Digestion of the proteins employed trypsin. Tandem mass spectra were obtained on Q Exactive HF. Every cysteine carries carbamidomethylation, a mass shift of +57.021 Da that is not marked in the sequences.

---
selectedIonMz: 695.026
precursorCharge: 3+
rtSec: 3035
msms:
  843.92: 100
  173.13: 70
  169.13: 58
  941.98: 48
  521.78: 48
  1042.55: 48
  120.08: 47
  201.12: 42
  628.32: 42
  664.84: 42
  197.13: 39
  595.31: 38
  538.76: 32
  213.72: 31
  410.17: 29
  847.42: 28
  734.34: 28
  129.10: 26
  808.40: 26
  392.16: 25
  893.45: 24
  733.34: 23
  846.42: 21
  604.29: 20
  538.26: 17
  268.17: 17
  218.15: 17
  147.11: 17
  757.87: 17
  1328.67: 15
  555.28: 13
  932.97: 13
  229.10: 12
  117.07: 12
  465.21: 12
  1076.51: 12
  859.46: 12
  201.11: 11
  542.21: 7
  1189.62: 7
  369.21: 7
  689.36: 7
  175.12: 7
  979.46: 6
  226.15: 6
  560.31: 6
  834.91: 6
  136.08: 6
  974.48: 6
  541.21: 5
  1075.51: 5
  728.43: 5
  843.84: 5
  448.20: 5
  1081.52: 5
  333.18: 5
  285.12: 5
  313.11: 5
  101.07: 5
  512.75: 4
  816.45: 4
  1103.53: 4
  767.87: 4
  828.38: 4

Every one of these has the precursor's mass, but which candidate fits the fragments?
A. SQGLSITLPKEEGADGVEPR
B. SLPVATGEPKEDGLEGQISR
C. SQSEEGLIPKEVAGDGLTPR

Chosen: B (SLPVATGEPKEDGLEGQISR). The b and y ions that match come to 1 for A, 14 for B and 1 for C.

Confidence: near certain, 99%
Labelled peaks:
y1: 175.12
y5: 560.31
y6: 689.36
y8: 859.46
y9: 974.48
y10: 1103.53
y12: 1328.67
y12(2+): 664.84
y14(2+): 757.87
y15(2+): 808.40
y16(2+): 843.92
y17(2+): 893.45
y18(2+): 941.98
y18(3+): 628.32
b2: 201.12
y16-H2O(2+): 834.91
y18-H2O(2+): 932.97
b12-NH3(2+): 604.29
a2: 173.13
int PVA: 268.17
int PVAT: 369.21
int PVATGE: 555.28
imm Q: 101.07